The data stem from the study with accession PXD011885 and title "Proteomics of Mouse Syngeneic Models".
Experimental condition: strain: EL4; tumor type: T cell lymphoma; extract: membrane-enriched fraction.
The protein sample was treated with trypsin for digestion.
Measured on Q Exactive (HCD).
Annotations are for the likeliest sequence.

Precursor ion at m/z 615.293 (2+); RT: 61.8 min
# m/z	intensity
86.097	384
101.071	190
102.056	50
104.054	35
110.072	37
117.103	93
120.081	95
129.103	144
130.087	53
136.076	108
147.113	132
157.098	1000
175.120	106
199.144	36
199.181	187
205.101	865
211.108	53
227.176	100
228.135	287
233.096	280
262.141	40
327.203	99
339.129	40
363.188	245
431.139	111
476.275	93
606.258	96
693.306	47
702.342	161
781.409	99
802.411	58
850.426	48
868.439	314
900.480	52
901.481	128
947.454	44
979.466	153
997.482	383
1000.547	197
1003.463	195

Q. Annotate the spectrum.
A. 147.113 y1 +K | 262.141 y2 +D | 363.188 y3 +T | 476.275 y4 +I | 781.409 y7 +GTF | 868.439 y8 +S | 997.482 y9 +E | 233.096 b2 +TM | 129.103 y1-H2O | 130.087 y1-NH3 | 850.426 y8-H2O | 979.466 y9-H2O | 205.101 a2 | 86.097 Imm-L/I | 102.056 Imm-E | 104.054 Imm-M | 120.081 Imm-F

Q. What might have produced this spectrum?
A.
  TMESGTFITDK, very strong